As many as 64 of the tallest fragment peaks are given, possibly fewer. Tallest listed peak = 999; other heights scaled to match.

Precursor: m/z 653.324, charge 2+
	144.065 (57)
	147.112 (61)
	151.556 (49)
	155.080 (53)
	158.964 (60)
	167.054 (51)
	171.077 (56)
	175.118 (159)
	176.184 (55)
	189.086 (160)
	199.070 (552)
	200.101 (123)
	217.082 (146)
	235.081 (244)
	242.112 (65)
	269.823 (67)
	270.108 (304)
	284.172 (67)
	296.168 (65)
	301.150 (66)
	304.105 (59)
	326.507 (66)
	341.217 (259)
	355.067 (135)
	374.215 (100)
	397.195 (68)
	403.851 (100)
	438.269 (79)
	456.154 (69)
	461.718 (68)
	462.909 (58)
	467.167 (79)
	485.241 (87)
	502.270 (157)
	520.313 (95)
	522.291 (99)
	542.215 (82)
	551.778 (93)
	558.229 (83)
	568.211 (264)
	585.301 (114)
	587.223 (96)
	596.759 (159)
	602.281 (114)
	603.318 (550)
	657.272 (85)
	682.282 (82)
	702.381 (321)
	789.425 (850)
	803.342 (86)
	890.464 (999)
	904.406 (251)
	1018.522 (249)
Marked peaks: y1 (175.118), a2 (189.086), b2-H2O (199.070), internal AQ (200.101), b2 (217.082), b3-H2O (270.108), internal TAQ (301.150), y3 (374.215), y4-NH3 (485.241), y4 (502.270), y5-H2O (585.301), b6-NH3 (587.223), y5 (603.318), y6 (702.381), y7 (789.425), y8 (890.464), y9 (1018.522)
Best match: DTAQTSVTQAQR [0.99]
Mods: none; Formula: C51H88N18O22; Calculated mass: 1304.6321 Da; Backbone bonds with an ion: 9 of 11; Protein: Nuclear mitotic apparatus protein 1 (Numa1, F1LW91); Protein's organism: Rattus norvegicus; Neutral mass: 1304.633 Da

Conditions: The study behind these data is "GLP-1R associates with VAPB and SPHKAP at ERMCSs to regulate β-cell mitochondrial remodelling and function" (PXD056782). This sample is of Rattus norvegicus origin. Experimental condition: material: beta cell line (insulinoma cells); extract: anti-FLAG co-immunoprecipitate, on-bead tryptic digest. The peptides result from digestion with trypsin. Precursors were fragmented using HCD; instrument: Q Exactive.